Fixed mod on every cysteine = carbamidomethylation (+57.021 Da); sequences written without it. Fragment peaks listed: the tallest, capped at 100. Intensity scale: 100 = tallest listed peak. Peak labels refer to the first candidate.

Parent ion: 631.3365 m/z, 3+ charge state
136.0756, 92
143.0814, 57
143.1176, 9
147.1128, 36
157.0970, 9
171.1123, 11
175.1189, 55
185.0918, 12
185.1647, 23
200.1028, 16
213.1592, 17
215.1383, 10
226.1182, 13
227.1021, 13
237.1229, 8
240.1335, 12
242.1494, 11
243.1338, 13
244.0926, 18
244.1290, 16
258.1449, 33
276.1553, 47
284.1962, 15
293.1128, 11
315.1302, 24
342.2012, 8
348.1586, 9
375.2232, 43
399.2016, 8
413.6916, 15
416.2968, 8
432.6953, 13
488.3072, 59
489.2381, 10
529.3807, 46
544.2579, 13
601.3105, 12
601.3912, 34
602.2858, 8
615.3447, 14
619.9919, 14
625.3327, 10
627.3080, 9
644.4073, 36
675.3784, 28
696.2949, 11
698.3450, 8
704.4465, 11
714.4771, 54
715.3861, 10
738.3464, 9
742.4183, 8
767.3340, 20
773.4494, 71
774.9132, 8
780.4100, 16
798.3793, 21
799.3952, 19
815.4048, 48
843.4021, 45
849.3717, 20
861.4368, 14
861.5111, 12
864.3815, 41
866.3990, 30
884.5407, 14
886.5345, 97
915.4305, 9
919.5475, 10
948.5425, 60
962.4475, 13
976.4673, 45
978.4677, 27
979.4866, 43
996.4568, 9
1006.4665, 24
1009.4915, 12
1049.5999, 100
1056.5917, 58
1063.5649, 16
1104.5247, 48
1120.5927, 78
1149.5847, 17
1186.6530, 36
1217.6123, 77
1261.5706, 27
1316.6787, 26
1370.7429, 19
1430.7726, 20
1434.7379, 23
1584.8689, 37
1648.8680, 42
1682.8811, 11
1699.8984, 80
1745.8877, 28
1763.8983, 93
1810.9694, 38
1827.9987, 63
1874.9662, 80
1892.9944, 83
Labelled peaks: 175.12 y(1)+ +R; 416.30 y(3)+ +LK; 529.38 y(4)+ +I; 644.41 y(5)+ +D; 773.45 y(6)+ +E; 886.53 y(7)+ +L; 1049.60 y(8)+ +Y; 1186.65 y(9)+ +H; 1434.74 y(11)+ +M(ox)T; 1648.87 y(13)+ +TL; 1763.90 y(14)+ +D; 244.13 b(2)+ +KD; 843.40 b(7)+; 1006.47 b(8)+ +Y; 1370.74 y(11)-CH4SO+; 1584.87 y(13)-CH4SO+; 1699.90 y(14)-CH4SO+; 1745.89 y(14)-H2O+; 226.12 b(2)-H2O+; 227.10 b(2)-NH3+; 413.69 b(7)-NH3++; 815.40 a(7)+; 978.47 a(8)+; 625.33 prec-H2O+++; 342.20 DIL internal; 136.08 imm. Y
Potential peptides: {"KDTLM(ox)THYLEDILKR": "very strong"}
PTMs: oxidation on M5 | Elemental formula: C83H138N22O26S | Theoretical neutral mass: 1890.9873 Da | Explained intensity: 37% | Protein: DUF3198 domain-containing protein (NVIE_008690, A0A060HNF2) | Organism: Nitrososphaera viennensis | Stretches of unproven order: T3-L4, M5-T6, L13-K14

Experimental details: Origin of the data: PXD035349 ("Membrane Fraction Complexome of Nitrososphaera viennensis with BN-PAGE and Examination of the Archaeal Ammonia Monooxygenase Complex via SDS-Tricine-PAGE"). Sample source (organism): Nitrososphaera viennensis EN76. Experimental condition: strain: EN76; material: membrane fraction; medium: freshwater medium with ammonium chloride and pyruvate; setting: continuous bioreactor culture; extract: n-dodecyl-beta-D-maltoside solubilised membrane proteins, gel bands. The peptides result from digestion with trypsin. Source instrument: Q Exactive HF. Where isotope peaks gave a fragment's charge, it was converted to its singly charged m/z.